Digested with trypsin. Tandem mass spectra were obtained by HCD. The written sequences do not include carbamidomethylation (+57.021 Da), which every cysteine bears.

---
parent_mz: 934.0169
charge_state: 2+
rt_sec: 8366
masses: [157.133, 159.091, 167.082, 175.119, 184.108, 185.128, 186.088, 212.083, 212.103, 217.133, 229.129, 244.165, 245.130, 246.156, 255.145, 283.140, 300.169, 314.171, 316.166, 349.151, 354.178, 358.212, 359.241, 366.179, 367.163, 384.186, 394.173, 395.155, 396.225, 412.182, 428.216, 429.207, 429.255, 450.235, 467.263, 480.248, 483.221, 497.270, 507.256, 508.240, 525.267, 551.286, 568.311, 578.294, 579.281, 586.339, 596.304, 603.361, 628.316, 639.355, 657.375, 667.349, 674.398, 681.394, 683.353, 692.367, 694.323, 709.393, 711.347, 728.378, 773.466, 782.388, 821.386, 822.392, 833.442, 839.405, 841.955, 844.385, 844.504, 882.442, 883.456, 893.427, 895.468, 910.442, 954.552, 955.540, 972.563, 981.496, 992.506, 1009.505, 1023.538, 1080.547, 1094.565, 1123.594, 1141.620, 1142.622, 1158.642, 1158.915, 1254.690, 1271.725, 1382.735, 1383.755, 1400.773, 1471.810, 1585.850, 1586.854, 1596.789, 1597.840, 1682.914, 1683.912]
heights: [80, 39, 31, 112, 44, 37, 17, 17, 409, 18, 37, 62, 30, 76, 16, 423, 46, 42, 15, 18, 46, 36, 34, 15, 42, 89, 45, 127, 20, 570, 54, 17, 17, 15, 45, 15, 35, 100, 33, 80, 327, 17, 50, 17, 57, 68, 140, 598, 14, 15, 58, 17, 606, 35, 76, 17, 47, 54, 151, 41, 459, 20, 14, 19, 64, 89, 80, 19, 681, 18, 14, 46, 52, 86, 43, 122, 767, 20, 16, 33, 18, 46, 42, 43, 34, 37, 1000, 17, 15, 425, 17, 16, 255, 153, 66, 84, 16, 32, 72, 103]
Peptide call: ALPNAELWQAVAPFLAR
Assignment confidence: 0.99
Modified residues: none; Formula: C88H135N23O22; Calculated mass: 1866.0152 Da; Precursor error: +2.2 ppm; Matched intensity: 84%; Bonds covered: 14 of 16; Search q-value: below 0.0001; Protein match: Glutamate--tRNA ligase (gltX, Q6MKR6); Position in protein: 336-352; Neutral mass: 1866.019 Da; Stretches of unproven order: A1-L2, P13-F14
Fragment assignments:
* 157.133 = a2
* 159.091 = imm. W
* 175.119 = y1
* 184.108 = internal-PN-CO
* 185.128 = b2
* 186.088 = internal-NA
* 212.103 = internal-PN
* 217.133 = internal-PF-CO
* 229.129 = y2-NH3
* 245.130 = internal-PF
* 246.156 = y2
* 283.140 = internal-PNA
* 300.169 = internal-LW
* 314.171 = internal-AEL
* 316.166 = internal-APF
* 358.212 = internal-PFL
* 359.241 = y3
* 396.225 = b4
* 412.182 = internal-PNAE
* 428.216 = internal-NAEL
* 450.235 = b5-NH3
* 467.263 = b5
* 525.267 = internal-PNAEL
* 568.311 = a6
* 578.294 = b6-H2O
* 579.281 = b6-NH3
* 586.339 = y5-NH3
* 596.304 = b6
* 603.361 = y5
* 657.375 = y6-NH3
* 674.398 = y6
* 681.394 = a7
* 692.367 = b7-NH3
* 709.393 = b7
* 711.347 = internal-PNAELW
* 773.466 = y7
* 833.442 = y15-NH3 2+
* 841.955 = y15 2+
* 844.504 = y8
* 895.468 = b8
* 955.540 = y9-NH3
* 972.563 = y9
* 1094.565 = b10
* 1141.620 = y10-NH3
* 1142.622 = y10-NH3 isotope
* 1158.642 = y10
* 1254.690 = y11-NH3
* 1271.725 = y11
* 1383.755 = y12-NH3
* 1400.773 = y12
* 1471.810 = y13
* 1585.850 = y14
* 1586.854 = y14 isotope
* 1682.914 = y15
* 1683.912 = y15 isotope